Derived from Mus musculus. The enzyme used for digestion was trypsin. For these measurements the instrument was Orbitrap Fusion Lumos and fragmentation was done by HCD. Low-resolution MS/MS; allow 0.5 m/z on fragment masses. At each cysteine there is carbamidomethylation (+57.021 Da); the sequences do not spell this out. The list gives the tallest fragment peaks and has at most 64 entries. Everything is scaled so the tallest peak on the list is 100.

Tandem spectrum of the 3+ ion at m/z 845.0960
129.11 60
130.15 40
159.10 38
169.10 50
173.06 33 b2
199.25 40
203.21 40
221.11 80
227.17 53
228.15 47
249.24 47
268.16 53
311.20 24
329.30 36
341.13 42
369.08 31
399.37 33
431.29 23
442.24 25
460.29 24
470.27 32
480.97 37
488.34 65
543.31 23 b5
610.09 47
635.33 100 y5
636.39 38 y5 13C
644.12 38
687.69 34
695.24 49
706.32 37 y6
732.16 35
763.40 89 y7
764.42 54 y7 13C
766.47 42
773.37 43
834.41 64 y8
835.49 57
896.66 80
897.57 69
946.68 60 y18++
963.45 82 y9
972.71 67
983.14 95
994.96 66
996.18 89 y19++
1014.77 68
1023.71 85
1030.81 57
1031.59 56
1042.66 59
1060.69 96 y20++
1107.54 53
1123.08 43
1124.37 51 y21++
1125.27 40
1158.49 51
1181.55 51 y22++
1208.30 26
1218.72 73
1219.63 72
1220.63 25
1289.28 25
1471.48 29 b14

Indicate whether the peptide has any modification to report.
No reportable modification.

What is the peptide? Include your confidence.
ATLQEVVGLRSDMAVEAGAPYAER (confident)